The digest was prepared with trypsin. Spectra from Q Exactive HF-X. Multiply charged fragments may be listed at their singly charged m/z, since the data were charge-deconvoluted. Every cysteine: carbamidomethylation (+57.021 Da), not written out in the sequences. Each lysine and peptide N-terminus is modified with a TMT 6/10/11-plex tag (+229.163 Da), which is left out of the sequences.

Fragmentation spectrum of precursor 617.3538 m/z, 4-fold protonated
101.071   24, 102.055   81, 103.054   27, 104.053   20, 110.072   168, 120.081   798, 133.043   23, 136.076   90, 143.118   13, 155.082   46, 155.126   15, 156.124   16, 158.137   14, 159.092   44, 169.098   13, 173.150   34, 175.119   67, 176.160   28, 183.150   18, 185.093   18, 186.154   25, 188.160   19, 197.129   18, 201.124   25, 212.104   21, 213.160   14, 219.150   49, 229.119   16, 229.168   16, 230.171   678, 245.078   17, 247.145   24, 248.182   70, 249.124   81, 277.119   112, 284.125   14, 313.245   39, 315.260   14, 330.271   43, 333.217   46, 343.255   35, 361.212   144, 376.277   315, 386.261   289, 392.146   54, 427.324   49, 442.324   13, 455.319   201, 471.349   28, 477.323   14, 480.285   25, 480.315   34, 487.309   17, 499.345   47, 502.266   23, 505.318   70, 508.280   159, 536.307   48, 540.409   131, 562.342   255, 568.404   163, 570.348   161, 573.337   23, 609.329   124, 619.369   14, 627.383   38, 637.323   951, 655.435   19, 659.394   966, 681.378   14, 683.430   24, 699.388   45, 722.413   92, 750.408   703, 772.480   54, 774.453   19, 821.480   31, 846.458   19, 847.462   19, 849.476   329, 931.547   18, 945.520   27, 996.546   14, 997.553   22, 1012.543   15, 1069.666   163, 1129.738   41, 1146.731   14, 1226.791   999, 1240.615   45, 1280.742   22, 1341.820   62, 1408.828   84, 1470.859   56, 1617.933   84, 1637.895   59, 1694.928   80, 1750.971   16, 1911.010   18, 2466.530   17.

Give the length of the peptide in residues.
It has 15 residues.

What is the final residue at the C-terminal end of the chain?
K (lysine).

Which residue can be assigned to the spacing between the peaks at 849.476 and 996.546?
The separation is 147.070, consistent with phenylalanine (F) at residue mass 147.068.

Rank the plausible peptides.
MFEIVFEDPKIPGEK
P(correct): 0.99

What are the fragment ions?
102.055 immonium E, 104.053 immonium M, 120.081 immonium F, 155.082 int. PG, 213.160 int. IV, 219.150 int. VF-28, 230.171 tag ion, 245.078 int. ED, 247.145 int. VF, 249.124 int. FE-28, 277.119 int. FE, 284.125 int. PGE, 333.217 a1, 361.212 b1, 376.277 y1, 392.146 int. FED, 427.324 int. PK-28, 455.319 int. PK, 471.349 int. KI, 480.285 a2, 487.309 y2-18, 505.318 y2, 508.280 b2, 562.342 y3, 568.404 int. PKI, 570.348 int. DPK, 609.329 a3, 637.323 b3, 659.394 y4, 683.430 int. DPKI, 699.388 int. EDPK, 722.413 a4, 750.408 b4, 772.480 y5, 821.480 a5, 849.476 b5, 996.546 b6, 1129.738 y6, 1226.791 y7, 1240.615 b8, 1341.820 y8, 1470.859 y9, 1617.933 y10, 1694.928 b10

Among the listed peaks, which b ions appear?
b1, b2, b3, b4, b5, b6, b8 and b10.

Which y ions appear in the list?
y1, y2, y3, y4, y5, y6, y7, y8, y9 and y10.